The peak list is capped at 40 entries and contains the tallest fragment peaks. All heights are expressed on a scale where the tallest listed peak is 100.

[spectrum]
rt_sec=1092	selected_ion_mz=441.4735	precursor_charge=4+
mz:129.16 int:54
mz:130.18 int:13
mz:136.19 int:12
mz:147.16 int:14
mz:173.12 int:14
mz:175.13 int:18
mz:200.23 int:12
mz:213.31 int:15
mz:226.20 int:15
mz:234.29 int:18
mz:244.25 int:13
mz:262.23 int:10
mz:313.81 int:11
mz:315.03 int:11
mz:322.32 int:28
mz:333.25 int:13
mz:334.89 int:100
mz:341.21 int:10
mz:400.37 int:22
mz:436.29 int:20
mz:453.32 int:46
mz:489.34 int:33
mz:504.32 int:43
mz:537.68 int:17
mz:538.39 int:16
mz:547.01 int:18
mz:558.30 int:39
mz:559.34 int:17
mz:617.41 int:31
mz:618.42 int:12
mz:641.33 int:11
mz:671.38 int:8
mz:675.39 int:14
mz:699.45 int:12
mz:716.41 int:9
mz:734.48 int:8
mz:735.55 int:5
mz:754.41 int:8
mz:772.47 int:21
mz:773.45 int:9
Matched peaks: 175.13 = y1 +R; 504.32 = y4 +SLE; 617.41 = y5 +I; 547.01 = y9++; 558.30 = b5; 671.38 = b6 +L; 559.34 = b5 isotope; 618.42 = y5 isotope
First choice: SARQDLECDKISLER
Confidence in the match: almost certain, 99%
Molecular formula: C71H123N23O27S
Theoretical neutral mass: 1761.8679 Da
Mass error: -1.7 ppm
Bonds covered: 5 of 14
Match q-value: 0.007
Protein: Cingulin (Cgn, P59242)
Organism: Mus musculus
Measured neutral mass: 1761.865 Da
Order not fixed by the main ion series: S1-D5, E7-K10, S12-E14

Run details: The biological material was derived from Mus musculus. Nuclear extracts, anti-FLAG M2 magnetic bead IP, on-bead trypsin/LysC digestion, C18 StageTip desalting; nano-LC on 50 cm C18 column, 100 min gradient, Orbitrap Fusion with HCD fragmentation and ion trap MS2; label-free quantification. The sample: strain: TX1072 female embryonic stem cell line or derived clone; material: embryonic stem cell nuclear extract; extract: anti-FLAG immunoprecipitation, on-bead digest. The proteins were cleaved with trypsin. Instrument: Orbitrap Fusion; fragmentation: HCD. Fragments were measured at unit resolution, so match them within 0.5 m/z.